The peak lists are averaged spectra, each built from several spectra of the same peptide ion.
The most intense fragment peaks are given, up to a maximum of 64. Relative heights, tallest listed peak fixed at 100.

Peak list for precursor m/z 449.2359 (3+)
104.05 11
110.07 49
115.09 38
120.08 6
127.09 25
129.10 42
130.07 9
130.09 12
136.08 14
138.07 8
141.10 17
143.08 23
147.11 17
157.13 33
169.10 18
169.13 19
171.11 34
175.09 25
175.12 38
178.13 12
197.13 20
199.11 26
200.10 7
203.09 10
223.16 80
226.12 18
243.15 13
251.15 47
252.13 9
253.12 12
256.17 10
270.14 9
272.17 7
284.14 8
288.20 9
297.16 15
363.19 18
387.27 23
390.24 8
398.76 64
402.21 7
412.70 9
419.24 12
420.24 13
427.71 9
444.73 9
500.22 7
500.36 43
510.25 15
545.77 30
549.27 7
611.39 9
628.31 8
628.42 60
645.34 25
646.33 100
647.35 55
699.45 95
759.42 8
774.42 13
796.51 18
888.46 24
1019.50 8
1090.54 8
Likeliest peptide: AAIAMNKPWSEK
Probability correct: 0.99
Other possibilities: none in contention
Bond coverage: 8 of 11 | From protein: RNA polymerase sigma factor RpoD (rpoD, P00579) | Protein positions: 318-329 | Organism: Escherichia coli | Order taken from the database: K7-P8, S10-E11
Annotation:
imm. M: 104.05
a2: 115.09
y1-H2O: 129.10
y1-NH3: 130.09
b2: 143.08
y1: 147.11
b3: 256.17
y3: 363.19
y7^2: 444.73
internal PWSE: 500.22
y8^2: 510.25
y9^2: 545.77
y4: 549.27
y5-H2O: 628.31
y6: 774.42
y7: 888.46
y8: 1019.50
y9: 1090.54

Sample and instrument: The sample derives from Escherichia coli. Fragmentation type: HCD.